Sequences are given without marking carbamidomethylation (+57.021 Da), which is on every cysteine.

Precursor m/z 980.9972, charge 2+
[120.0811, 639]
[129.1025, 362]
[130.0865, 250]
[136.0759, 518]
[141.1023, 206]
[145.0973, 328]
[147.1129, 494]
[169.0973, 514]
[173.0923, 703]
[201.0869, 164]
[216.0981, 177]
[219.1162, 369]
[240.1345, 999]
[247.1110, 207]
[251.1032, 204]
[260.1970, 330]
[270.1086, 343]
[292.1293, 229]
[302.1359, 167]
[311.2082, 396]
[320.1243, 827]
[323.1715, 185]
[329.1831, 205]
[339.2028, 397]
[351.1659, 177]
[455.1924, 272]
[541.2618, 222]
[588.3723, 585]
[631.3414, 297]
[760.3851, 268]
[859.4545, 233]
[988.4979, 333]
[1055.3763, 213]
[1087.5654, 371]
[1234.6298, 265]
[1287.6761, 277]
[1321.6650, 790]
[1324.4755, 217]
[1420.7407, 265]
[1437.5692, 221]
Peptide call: TAEPAAVSFVEVENQLEK [very strong, 98%]
Mods: none
Chemical formula: C86H137N21O31
Cleavages seen: 11 of 17
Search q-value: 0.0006
Stretches of unproven order: T1-A2, P4-A6, N14-E17
Fragment assignments: y1 at 147.11 | y5 at 631.34 | y6 at 760.39 | y7 at 859.45 | y8 at 988.50 | y9 at 1087.57 | y10 at 1234.63 | y11 at 1321.67 | y12 at 1420.74 | b2 at 173.09 | b3 at 302.14 | b6 at 541.26 | y1-H2O at 129.10 | y1-NH3 at 130.09 | a2 at 145.10 | internal PAA at 240.13 | internal AAVS at 329.18 | internal PAAV at 339.20 | Imm-F at 120.08

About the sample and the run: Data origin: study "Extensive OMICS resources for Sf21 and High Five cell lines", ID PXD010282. The study covers Spodoptera frugiperda and Trichoplusia ni. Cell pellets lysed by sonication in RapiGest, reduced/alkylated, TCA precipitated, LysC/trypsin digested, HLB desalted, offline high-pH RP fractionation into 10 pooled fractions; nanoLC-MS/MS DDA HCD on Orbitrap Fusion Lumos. The sample: strain: Sf21; material: cells; extract: tryptic peptides, high pH reversed-phase prefractionated; method: MaxQuant Andromeda peak list, HCD FTMS. enzyme=trypsin. Where isotope peaks gave a fragment's charge, it was converted to its singly charged m/z.